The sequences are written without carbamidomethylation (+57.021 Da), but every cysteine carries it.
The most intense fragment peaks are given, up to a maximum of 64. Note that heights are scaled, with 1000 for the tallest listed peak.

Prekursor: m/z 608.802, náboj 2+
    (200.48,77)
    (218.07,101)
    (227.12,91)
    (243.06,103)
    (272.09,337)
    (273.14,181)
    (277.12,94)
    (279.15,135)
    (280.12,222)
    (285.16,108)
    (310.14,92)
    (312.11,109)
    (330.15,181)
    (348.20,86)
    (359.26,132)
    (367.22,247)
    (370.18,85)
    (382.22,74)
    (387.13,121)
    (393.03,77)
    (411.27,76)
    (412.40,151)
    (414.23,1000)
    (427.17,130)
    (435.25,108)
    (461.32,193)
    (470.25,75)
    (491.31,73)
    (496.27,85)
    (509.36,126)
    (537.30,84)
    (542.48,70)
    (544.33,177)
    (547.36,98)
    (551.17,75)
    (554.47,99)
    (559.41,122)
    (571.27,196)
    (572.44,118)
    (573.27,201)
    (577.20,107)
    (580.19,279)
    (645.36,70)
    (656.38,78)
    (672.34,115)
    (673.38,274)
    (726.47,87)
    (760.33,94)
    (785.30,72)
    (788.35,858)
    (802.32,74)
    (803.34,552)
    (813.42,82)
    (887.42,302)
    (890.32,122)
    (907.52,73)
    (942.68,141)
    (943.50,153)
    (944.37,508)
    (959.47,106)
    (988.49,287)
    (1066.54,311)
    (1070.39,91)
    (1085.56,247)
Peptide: MPTVDSGDPVAK (confident, 99%)
Order not fixed by the main ion series: S6-D8, P9-V10
Peak assignments: y_2 = 218.07; b_3-H2O = 312.11; b_3 = 330.15; b_4-H2O = 411.27; y_4 = 414.23; b_5 = 544.33; y_7-NH3 = 656.38; y_7 = 673.38; b_8-H2O = 785.30; y_8 = 788.35; b_8 = 803.34; y_9 = 887.42; y_10 = 988.49; b_11 = 1070.39; y_11 = 1085.56

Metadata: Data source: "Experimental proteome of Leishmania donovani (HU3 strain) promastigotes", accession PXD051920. The biological source of the sample is Leishmania donovani. The peptides result from digestion with trypsin. Recorded on LTQ Orbitrap Velos. Expect fragment mass errors of up to 0.5 m/z.